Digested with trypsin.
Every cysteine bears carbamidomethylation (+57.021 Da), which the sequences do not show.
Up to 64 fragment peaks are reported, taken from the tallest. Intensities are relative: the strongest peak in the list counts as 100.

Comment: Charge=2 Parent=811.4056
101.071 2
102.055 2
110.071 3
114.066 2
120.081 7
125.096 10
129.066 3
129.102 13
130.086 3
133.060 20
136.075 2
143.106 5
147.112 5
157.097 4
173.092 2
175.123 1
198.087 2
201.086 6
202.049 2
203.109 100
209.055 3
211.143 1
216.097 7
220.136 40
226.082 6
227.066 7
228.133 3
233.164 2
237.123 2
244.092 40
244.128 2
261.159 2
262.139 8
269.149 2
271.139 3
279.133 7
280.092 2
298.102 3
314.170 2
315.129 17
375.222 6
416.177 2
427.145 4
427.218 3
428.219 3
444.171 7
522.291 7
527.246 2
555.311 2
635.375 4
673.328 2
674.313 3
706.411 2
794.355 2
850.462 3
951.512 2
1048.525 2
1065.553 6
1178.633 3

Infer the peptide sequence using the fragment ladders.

The precursor appears at m/z 811.4056 with charge 2+; its neutral mass is 1620.797 Da.

y series read C-terminus first; origin at water plus a proton (19.018):
y1 147.112: +128.094 = K
y2 262.139: +115.027 = D
y3 375.222: +113.083 = L/I
y4 522.291: +147.069 = F
y5 635.375: +113.084 = L/I
y6 706.411: +71.036 = A
y8 850.462: +144.051 = a gap (could be G + S, in either order)
y9 951.512: +101.050 = T
y10 1065.553: +114.041 = N
y11 1178.633: +113.080 = L/I
From the last y ion to the whole peptide (MH+): 443.17 = an unread stretch

For the b series, read from the N-terminus and start from a proton (1.007):
b2 244.092: +243.085 = a gap (could be D + Q, or E + N, or G + W, in either order)
b3 315.129: +71.037 = A
b4 444.171: +129.042 = E

That gives <gap 243.085>AELNT<gap 144.051>ALFLDK; these steps do not settle the rest. Each L may be isoleucine.

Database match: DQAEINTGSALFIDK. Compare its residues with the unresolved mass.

243.085 = DQ (calculated 243.086)
144.051 = GS (calculated 144.053)
Peptide mass: 1620.800 Da (calculated).

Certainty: 99%
Matched peaks:
147.112	y1
262.139	y2
375.222	y3
522.291	y4
635.375	y5
706.411	y6
850.462	y8
951.512	y9
1065.553	y10
1178.633	y11
244.092	b2
315.129	b3
444.171	b4
129.102	y1-18
130.086	y1-17
244.128	y2-18
1048.525	y10-17
226.082	b2-18
227.066	b2-17
298.102	b3-17
427.145	b4-17
216.097	a2
416.177	a4
314.170	AEI internal
101.071	imm(Q)
102.055	imm(E)
120.081	imm(F)